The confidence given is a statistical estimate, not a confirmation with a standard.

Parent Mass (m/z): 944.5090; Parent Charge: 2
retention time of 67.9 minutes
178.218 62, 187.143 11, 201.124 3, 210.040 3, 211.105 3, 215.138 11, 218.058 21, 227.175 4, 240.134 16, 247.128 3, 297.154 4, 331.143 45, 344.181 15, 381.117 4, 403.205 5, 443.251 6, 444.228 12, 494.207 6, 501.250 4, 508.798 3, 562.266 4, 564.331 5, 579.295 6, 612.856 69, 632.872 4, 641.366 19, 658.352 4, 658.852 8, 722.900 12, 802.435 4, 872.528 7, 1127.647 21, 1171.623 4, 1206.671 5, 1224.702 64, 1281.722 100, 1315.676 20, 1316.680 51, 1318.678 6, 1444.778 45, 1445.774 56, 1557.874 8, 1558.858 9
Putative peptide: GC[+57.0215]LLYGPPGTGK[+114.0429]TLLAR (probable, 90%)
Elemental formula: C83H138N24O24S; Mass error: -0.1 ppm; Intensity explained: 66%; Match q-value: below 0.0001; Source protein: 26S proteasome regulatory subunit 10B (PSMC6, P62333); Residues: 169-185; Organism: Homo sapiens
Annotation:
int(TL-CO)	187.143
int(TL)	215.138
b2	218.058
int(LL)	227.175
b3	331.143
b4	444.228
y10^2	564.331
y11^2	612.856
y12^2	641.366
y13^2	722.900
y7	872.528
y10	1127.647
y11	1224.702
y12	1281.722
y13	1444.778
y13+i	1445.774
y14	1557.874

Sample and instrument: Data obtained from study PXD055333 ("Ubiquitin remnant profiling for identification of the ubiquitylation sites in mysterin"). This sample is of Homo sapiens origin. Conditions of this sample: strain: HEK293T; material: cells; genotype: mysterin RING finger mutant (H4014N) overexpression; extract: K-ε-GG ubiquitin remnant peptide enrichment. The protease here was trypsin. The instrument in this experiment was Orbitrap Fusion Lumos; ions were fragmented by HCD.